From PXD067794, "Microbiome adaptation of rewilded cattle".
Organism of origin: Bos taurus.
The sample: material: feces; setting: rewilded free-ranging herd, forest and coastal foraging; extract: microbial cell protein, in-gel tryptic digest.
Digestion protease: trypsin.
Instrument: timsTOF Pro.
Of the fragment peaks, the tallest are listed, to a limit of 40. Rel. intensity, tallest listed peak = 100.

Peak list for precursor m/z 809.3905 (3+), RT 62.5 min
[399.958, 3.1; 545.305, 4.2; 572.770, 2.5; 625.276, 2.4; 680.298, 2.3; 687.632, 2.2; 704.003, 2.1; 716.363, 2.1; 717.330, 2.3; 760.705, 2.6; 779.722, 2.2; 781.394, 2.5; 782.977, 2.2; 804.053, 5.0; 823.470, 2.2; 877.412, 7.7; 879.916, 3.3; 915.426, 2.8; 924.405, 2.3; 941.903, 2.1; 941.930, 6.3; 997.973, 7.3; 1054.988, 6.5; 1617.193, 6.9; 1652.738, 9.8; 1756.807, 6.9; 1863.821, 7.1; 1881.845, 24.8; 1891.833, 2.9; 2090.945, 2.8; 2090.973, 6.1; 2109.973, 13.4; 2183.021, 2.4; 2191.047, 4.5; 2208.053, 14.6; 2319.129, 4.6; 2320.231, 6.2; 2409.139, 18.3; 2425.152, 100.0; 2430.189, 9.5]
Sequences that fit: {"FAVNLQTGYNDSDIAFHFNPR": 0.90}
PTMs: none
Chemical formula: C110H156N30O33
Calculated monoisotopic mass: 2425.1451 Da
Explained intensity: 27%
Bond coverage: 6 of 20
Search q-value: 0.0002
From protein: Galectin-9 (LGALS9, Q3MHZ8)
Position in protein: 45-65
Taxon: Bos taurus
Precursor neutral mass: 2425.150 Da
Residues whose order the peaks leave open: F1-A2, Q6-T7, G8-F16, H17-R21
Marked peaks:
545.305 b5
997.973 y17²⁺
1054.988 y18²⁺
1652.738 y14
1756.807 b16
1863.821 y16-H2O
1881.845 y16
2090.973 y18-H2O
2208.053 y19